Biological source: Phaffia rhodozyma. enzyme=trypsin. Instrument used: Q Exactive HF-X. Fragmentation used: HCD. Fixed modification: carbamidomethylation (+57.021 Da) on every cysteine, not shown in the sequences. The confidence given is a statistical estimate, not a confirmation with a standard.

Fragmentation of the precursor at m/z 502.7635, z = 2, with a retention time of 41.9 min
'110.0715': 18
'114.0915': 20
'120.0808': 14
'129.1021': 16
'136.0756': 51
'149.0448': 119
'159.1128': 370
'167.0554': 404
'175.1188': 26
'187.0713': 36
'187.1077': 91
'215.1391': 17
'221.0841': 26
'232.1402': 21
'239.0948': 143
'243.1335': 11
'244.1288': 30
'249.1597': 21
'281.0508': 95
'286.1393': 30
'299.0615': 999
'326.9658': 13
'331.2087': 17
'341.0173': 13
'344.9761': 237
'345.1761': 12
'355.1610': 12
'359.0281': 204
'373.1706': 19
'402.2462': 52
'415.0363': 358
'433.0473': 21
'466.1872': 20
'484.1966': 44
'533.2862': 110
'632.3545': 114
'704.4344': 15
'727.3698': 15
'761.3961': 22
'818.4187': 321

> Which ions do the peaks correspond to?
159.1128 (a2), 175.1188 (y1), 187.1077 (b2), 232.1402 (y2), 244.1288 (b3), 286.1393 (VGE internal), 331.2087 (y3), 345.1761 (a4), 355.1610 (b4-H2O), 373.1706 (b4), 402.2462 (y4), 533.2862 (y5), 632.3545 (y6), 761.3961 (y7), 818.4187 (y8)

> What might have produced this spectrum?
SVGEVMAVGR (prob. 99%)

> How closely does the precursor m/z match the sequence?
The error is +0.4 ppm relative to the theoretical m/z of 502.7633.

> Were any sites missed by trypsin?
Missed sites: 0.